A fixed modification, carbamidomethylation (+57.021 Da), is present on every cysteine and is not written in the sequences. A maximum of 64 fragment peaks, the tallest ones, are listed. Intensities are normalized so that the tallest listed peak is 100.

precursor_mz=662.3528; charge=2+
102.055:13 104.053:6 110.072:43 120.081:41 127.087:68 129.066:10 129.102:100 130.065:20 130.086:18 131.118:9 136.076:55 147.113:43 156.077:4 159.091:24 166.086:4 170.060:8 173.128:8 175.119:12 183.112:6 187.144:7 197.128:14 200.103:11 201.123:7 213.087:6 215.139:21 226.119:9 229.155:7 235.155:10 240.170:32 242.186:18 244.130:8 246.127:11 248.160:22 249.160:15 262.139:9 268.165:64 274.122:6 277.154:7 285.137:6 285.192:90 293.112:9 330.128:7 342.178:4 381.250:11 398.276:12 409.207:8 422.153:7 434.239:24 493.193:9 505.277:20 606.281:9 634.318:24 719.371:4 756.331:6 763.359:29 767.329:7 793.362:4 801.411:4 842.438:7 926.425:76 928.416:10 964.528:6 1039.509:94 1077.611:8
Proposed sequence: (+43.01)-LKIYEEAWTK, 99%
Source protein: N-alpha-acetyltransferase 15, NatA auxiliary subunit (NAA15, Q9BXJ9)
Location: 277-286
Organism: Homo sapiens
Observed mass: 1322.691 Da
Order not shown by the fragments: L1-K2
Fragment assignments:
- immonium E, 102.055
- a1, 129.102
- y1-NH3, 130.086
- immonium Y, 136.076
- y1, 147.113
- immonium W, 159.091
- int KI, 242.186
- y2, 248.160
- int IY-CO, 249.160
- b2-NH3, 268.165
- int IY, 277.154
- b2, 285.192
- int YE, 293.112
- int EEA, 330.128
- b3-NH3, 381.250
- b3, 398.276
- int YEE, 422.153
- y3, 434.239
- int YEEA, 493.193
- y4, 505.277
- y5, 634.318
- y6, 763.359
- b6-H2O, 801.411
- y7, 926.425
- y8, 1039.509

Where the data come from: The sample was taken from Homo sapiens. Proteolytic enzyme: trypsin. Fragmentation: HCD.